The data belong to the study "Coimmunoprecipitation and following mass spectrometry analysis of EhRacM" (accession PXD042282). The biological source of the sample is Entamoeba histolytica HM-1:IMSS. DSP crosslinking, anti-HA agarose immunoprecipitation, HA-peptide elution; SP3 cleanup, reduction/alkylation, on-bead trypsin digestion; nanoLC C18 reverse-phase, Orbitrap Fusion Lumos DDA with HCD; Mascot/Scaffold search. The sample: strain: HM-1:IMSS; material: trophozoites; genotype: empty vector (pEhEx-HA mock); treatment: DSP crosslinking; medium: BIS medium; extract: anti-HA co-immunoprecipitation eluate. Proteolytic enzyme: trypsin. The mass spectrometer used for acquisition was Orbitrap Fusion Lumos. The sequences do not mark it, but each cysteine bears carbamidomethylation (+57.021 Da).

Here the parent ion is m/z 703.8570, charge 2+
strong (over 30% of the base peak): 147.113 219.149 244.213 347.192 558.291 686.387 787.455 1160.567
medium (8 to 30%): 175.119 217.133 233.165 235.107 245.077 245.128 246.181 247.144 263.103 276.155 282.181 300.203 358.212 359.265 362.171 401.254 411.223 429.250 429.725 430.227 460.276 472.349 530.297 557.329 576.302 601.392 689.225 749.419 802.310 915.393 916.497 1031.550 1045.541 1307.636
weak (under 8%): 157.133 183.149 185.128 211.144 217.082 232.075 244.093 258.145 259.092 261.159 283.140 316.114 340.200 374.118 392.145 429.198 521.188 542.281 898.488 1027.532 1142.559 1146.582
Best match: VFDEEGEELLVK
Chance of being right: 0.99
Mods: none; Formula: C63H99N13O23; Precursor mass error: +1.3 ppm; Matched intensity: 50%; Bonds covered: 10 of 11; Protein: Transmembrane protein tmp21, putative (EHI_058320, A0A8U0WP96); Organism: Entamoeba histolytica
Assigned peaks: 147.113 (y1); 217.082 (int(DE-CO)); 219.149 (a2); 235.107 (int(FD-CO)); 245.077 (int(DE)); 246.181 (y2); 247.144 (b2); 259.092 (int(EE)); 263.103 (int(FD)); 316.114 (int(EEG)); 359.265 (y3); 362.171 (b3); 374.118 (int(DEE)); 392.145 (int(FDE)); 429.198 (int(GEEL)); 472.349 (y4); 521.188 (int(FDEE)); 601.392 (y5); 787.455 (y7); 898.488 (y8-H2O); 916.497 (y8); 1027.532 (y9-H2O); 1045.541 (y9); 1142.559 (y10-H2O); 1160.567 (y10); 1307.636 (y11)